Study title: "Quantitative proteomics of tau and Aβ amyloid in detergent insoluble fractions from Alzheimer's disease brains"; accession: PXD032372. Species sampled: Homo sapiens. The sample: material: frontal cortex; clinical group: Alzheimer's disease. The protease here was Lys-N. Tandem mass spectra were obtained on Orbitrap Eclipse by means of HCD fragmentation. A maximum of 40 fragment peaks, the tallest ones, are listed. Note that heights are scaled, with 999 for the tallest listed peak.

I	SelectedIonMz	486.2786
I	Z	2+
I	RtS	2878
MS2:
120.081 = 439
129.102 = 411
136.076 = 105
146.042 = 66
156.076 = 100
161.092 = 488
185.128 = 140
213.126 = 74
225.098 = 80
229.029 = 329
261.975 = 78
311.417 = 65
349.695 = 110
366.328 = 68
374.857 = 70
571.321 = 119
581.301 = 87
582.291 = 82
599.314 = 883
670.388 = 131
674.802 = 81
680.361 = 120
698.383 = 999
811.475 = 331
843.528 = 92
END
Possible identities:
- KDGANIVIAA: 0.90
Backbone bonds with an ion: 3 of 9; Protein: Hydroxysteroid dehydrogenase-like protein 2 (HSDL2, Q6YN16); Protein positions: 32-41; Taxon: Homo sapiens; Neutral mass: 970.543 Da; Order not shown by the fragments: K1-I6
Peak identities: 161.092 y2, 599.314 b6, 698.383 b7, 349.695 b7²⁺, 581.301 b6-H2O, 582.291 b6-NH3, 571.321 a6, 670.388 a7, 185.128 int(IA)